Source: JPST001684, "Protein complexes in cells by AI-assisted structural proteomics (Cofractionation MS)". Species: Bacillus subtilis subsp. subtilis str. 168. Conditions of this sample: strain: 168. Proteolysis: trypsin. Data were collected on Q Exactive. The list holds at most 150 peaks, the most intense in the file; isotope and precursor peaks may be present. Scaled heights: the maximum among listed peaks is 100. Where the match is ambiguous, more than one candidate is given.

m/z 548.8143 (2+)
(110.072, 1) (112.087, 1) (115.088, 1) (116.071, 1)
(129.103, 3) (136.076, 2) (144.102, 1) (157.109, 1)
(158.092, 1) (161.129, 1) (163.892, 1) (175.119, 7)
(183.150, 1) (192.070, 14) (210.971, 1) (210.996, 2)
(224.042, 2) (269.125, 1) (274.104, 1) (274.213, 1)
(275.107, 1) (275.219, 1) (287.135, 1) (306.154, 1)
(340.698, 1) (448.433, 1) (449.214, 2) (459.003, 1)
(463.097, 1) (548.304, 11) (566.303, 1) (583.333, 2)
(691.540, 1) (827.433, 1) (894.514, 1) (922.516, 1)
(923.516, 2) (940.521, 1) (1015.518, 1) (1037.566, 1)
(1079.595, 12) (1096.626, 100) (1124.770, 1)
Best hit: RIQGQPIER
Confidence: probable, 90%
Competing matches: none
Elemental formula: C46H81N17O14 | Calculated monoisotopic mass: 1095.6149 Da | Matched intensity: 66% | Bonds covered: 5 of 8 | Taxon: Bacillus subtilis
Peak identities: y1 = 175.119 | y7 = 827.433 | y8 = 940.521 | b5 = 583.333 | b6++ = 340.698 | b8 = 922.516 | y1-H2O = 157.109 | y1-NH3 = 158.092 | y2-NH3 = 287.135 | b5-NH3 = 566.303 | a8 = 894.514 | p = 1096.626 | R-NH3 immonium = 112.087 | b8 isotope = 923.516